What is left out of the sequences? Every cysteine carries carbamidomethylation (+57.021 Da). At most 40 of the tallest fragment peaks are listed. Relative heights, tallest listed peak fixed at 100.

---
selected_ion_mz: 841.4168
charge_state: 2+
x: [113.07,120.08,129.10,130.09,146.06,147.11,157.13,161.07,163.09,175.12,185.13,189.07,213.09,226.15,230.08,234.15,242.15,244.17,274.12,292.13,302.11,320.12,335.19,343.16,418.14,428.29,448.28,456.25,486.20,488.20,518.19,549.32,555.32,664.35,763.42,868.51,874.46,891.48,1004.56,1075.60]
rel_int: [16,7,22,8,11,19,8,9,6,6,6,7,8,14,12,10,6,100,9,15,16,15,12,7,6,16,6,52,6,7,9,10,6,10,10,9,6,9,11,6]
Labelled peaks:
- y1+ +K, 147.11
- y2+ +S, 234.15
- y3+ +T, 335.19
- y4+ +L, 448.28
- y5+ +T, 549.32
- y6+ +D, 664.35
- y7+ +V, 763.42
- y8+ +Q, 891.48
- y9+ +L, 1004.56
- y10+ +A, 1075.60
- b2+ +W(kyn)E, 320.12
- y1-H2O+, 129.10
- y1-NH3+, 130.09
- b2-H2O+, 302.11
- b4-H2O+, 518.19
- a1+, 163.09
- a2+, 292.13
- QVD internal, 343.16
- LQVD internal, 456.25
Best match: W(kyn)ETDAALQVDTLTSK
Conf.: probable
Close rivals: none found
Modified residues: oxidation to kynurenine on W1
Theoretical neutral mass: 1680.8206 Da
Error: -0.9 ppm

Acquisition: Organisms in this study: Spodoptera frugiperda and Trichoplusia ni. Experimental condition: strain: Sf21; material: cells; extract: tryptic peptides, high pH reversed-phase prefractionated; method: MaxQuant Andromeda peak list, HCD FTMS. enzyme=trypsin. Multiply charged fragments may be listed at their singly charged m/z, since the data were charge-deconvoluted.